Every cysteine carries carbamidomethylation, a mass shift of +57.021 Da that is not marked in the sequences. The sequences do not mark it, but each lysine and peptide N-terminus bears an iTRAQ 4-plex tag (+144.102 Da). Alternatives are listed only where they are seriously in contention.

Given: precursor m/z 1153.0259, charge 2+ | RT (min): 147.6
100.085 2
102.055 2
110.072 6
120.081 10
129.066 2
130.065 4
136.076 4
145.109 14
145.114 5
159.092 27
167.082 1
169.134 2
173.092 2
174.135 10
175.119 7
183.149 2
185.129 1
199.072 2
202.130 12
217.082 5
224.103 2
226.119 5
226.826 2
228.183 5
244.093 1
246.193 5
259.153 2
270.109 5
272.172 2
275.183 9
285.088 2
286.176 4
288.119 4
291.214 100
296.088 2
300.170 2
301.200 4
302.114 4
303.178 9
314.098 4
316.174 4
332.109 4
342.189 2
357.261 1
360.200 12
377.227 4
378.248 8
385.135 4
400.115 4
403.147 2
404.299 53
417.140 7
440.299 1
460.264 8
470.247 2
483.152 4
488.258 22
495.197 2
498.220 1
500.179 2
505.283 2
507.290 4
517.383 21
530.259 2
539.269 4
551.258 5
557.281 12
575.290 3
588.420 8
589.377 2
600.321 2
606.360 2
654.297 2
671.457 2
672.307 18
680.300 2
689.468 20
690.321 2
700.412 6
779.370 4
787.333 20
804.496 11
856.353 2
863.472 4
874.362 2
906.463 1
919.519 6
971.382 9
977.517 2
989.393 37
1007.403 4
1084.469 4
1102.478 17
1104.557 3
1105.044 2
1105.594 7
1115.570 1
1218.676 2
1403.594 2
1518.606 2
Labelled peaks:
* 291.214 = y1 +K
* 404.299 = y2 +I
* 517.383 = y3 +L
* 588.420 = y4 +A
* 689.468 = y5 +T
* 804.496 = y6 +D
* 919.519 = y7 +D
* 1105.594 = y8 +W
* 1218.676 = y9 +I
* 202.130 = b1 +G
* 303.178 = b2 +T
* 360.200 = b3 +G
* 488.258 = b4 +Q
* 575.290 = b5 +S
* 690.321 = b6 +D
* 671.457 = y5-H2O
* 342.189 = b3-H2O
* 470.247 = b4-H2O
* 557.281 = b5-H2O
* 672.307 = b6-H2O
* 787.333 = b7-H2O
* 874.362 = b8-H3PO4
* 989.393 = b9-H3PO4
* 1102.478 = b10-H3PO4
* 1403.594 = b12-H3PO4
* 1518.606 = b13-H3PO4
* 174.135 = a1
* 275.183 = a2
* 460.264 = a4
* 173.092 = internal TA
* 185.129 = internal AL
* 199.072 = internal DT-H2O
* 217.082 = internal DT
* 270.109 = internal DTA-H2O
* 286.176 = internal TAL
* 288.119 = internal DTA
* 300.170 = internal IW
* 302.114 = internal WD
* 314.098 = internal DDT-H2O
* 332.109 = internal DDT
* 403.147 = internal DDTA
* 417.140 = internal WDD
* 159.092 = immonium W
* 145.109 = cleaved tag
Interpretation: GTGQSDDS(ph)DIWDDTALIK (prob. 0.80) / GTGQS(ph)DDSDIWDDTALIK (prob. 0.15)
Protein's organism: Mus musculus | Neutral mass: 2304.037 Da

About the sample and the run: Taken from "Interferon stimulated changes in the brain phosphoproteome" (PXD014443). The sample was obtained from Mus musculus. The sample was digested using trypsin. The measurements were made on Q Exactive.